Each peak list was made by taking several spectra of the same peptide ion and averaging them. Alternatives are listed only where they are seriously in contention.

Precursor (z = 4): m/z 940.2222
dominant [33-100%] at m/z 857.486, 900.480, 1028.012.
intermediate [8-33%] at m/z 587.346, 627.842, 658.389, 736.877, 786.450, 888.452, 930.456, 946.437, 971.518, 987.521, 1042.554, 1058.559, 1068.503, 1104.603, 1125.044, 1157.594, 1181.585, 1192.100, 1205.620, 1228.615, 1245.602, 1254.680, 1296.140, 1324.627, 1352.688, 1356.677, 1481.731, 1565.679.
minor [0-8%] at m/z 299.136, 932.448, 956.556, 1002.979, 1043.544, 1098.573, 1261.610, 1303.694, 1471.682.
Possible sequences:
  GGVN(deam)VAAGTGISNYINTIPVEEQPEYPGNLELERR, probability 25%
  GGVNVAAGTGISN(deam)YINTIPVEEQPEYPGNLELERR, probability 15%
  GGVNVAAGTGISNYIN(deam)TIPVEEQPEYPGNLELERR, probability 15%
Assigned peaks (best match): 1028.012 y17++, 1228.615 y10-H2O, 1192.100 y20++, 736.877 y12++, 1245.602 b14-NH3, 1471.682 b16-H2O

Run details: Species sampled: Escherichia coli. Fragmentation was carried out by HCD.